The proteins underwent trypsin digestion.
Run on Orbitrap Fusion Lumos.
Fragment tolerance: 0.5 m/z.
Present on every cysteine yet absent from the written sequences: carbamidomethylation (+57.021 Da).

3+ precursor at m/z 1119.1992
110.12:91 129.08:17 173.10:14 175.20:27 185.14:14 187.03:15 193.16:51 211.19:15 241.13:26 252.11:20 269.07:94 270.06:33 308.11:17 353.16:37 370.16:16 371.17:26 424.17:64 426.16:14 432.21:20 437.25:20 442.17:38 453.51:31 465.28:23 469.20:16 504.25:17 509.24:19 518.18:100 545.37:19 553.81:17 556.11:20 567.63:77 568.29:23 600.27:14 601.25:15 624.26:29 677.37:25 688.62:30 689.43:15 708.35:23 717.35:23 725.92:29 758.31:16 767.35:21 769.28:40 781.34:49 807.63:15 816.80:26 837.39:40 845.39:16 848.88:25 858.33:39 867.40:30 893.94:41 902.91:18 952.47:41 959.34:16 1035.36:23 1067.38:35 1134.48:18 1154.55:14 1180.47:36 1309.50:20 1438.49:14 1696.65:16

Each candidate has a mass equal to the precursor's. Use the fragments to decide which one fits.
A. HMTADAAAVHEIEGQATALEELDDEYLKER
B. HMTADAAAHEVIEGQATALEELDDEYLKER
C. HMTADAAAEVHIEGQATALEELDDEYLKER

(B)

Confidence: high, 99%
Peak annotations: 175.20 [y_1]; 432.21 [y_3]; 545.37 [y_4]; 708.35 [y_5]; 837.39 [y_6]; 952.47 [y_7]; 1067.38 [y_8]; 1180.47 [y_9]; 1309.50 [y_10]; 1438.49 [y_11]; 269.07 [b_2]; 370.16 [b_3]; 556.11 [b_5]; 769.28 [b_8]; 453.51 [b_9^2]; 1035.36 [b_10]; 518.18 [b_10^2]; 1134.48 [b_11]; 567.63 [b_11^2]; 624.26 [b_12^2]; 688.62 [b_13^2]; 717.35 [b_14^2]; 781.34 [b_15^2]; 816.80 [b_16^2]; 867.40 [b_17^2]; 902.91 [b_18^2]; 959.34 [b_19^2]; 725.92 [b_21^3]; 858.33 [b_17-18^2]; 893.94 [b_18-18^2]; 241.13 [a_2]; 110.12 [imm(H)]